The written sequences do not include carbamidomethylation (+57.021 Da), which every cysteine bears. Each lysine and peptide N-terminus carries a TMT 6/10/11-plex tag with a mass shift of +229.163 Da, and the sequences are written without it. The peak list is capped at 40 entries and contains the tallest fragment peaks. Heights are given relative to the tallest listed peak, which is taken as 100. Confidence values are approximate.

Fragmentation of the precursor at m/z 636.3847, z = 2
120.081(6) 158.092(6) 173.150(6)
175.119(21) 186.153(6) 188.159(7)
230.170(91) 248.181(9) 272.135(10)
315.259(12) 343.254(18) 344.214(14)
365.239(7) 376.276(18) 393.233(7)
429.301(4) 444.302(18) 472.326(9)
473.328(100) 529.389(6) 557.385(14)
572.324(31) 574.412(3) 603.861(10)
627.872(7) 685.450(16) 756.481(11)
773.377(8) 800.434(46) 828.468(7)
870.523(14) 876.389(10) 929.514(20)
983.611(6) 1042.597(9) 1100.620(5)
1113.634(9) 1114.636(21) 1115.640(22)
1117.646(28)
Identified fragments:
| m/z | ion |
|---|---|
| 158.092 | y1-NH3+ |
| 175.119 | y1+ |
| 230.170 | whole tag |
| 272.135 | y2-NH3+ |
| 315.259 | a1+ |
| 343.254 | b1+ |
| 444.302 | b2+ |
| 529.389 | a3+ |
| 557.385 | b3+ |
| 627.872 | parent-NH3++ |
| 685.450 | b4+ |
| 756.481 | b5+ |
| 828.468 | y7+ |
| 870.523 | b6+ |
| 929.514 | y8+ |
| 983.611 | b7+ |
Ranked matches: {"LTIQANLNR": "almost certain"}
Elemental formula: C52[13C]4H99N16[15N]O16; Calculated mass: 1270.7560 Da; Error: -0.9 ppm; Bonds covered: 8 of 8; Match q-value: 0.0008; Source protein: General transcription factor 3C polypeptide 4 (GTF3C4, Q9UKN8); Residues: 191-199; Measured neutral mass: 1270.755 Da; Residues the ladder does not order: none

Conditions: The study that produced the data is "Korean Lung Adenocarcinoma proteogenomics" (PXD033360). The biological source of the sample is Homo sapiens. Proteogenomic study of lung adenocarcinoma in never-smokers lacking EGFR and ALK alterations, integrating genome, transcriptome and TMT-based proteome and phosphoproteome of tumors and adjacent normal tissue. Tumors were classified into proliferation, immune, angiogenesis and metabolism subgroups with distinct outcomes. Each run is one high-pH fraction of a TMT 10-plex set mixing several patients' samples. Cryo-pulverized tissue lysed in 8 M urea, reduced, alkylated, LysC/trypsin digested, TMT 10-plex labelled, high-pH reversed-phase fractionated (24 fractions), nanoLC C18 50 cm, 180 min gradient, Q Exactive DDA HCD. Conditions of this sample: material: lung tissue; clinical group: never-smoker lung adenocarcinoma without EGFR or ALK alteration; extract: tryptic peptides, high-pH reversed-phase fraction, global proteome; fraction: 14. Digestion: trypsin. Instrument: Q Exactive, HCD.